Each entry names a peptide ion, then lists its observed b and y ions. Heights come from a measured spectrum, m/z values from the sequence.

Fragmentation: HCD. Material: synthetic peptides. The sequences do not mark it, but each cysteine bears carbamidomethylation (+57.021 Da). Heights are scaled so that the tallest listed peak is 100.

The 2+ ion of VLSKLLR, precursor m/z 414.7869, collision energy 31
175.119 9 y1
213.160 13 b2
265.195 4 y4^2
288.203 5 y2
300.192 2 b3
308.711 16 y5^2
365.253 25 y6^2
401.287 17 y3
529.382 13 y4
616.414 100 y5
729.498 17 y6

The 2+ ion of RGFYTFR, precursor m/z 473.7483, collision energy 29
175.119 100 y1
313.158 3 b5^2
322.187 8 y2
361.198 4 b3
423.235 8 y3
524.262 24 b4
586.298 14 y4
625.309 55 b5
733.367 21 y5
772.378 46 b6
790.388 71 y6

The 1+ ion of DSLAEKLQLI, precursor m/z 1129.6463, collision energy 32
132.102 2 y1
203.066 5 b2
245.186 1 y2
316.150 41 b3
373.245 2 y3
387.187 64 b4
486.329 1 y4
516.230 54 b5
614.424 27 y5
644.325 18 b6
743.466 9 y6
757.409 100 b7
814.503 5 y7
885.468 52 b8
927.587 1 y8
998.552 23 b9
1014.619 2 y9

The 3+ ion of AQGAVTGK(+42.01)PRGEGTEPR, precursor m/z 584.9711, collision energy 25
200.103 17 b2
257.124 5 b3
272.172 4 y2
328.162 5 b4
427.230 2 b5
499.754 4 y9^2
584.807 5 y10^2
585.299 17 b7
613.318 12 y11^2
663.842 31 y12^2
713.376 27 y13^2
741.371 1 b15^2
748.894 8 y14^2
777.405 100 y15^2